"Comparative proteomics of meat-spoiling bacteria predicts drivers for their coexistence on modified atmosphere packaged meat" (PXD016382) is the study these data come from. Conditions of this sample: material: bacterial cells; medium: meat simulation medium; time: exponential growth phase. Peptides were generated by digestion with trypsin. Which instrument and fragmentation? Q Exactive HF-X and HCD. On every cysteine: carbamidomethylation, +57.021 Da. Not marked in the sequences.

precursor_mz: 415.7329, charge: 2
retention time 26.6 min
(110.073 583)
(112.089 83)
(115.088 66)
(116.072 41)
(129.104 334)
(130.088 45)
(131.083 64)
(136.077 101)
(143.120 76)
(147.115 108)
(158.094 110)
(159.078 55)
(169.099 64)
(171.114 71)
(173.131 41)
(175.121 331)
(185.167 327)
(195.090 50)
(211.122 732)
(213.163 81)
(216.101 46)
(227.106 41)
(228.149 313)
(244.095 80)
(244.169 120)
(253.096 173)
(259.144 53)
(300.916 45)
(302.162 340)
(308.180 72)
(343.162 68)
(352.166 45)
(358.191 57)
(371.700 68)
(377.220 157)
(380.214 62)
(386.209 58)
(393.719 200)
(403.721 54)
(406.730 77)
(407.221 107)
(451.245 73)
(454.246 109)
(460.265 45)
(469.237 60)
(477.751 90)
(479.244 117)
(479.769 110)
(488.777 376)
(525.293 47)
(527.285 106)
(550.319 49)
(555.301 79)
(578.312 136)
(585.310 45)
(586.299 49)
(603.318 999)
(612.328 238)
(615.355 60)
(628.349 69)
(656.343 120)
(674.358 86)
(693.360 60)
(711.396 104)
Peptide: RAAVEQ(+0.98)R
Est. probability: 70%
Other possibilities: REAVAER (20%)
Peak labels (first sequence):
112.089	imm(R-NH3)
158.094	y1-NH3
175.121	y1
211.122	b2-NH3
228.149	b2
302.162	y5++
406.730	precursor-H2O++
407.221	precursor-NH3++
585.310	y5-H2O
586.299	y5-NH3
603.318	y5
628.349	a6
656.343	b6
674.358	y6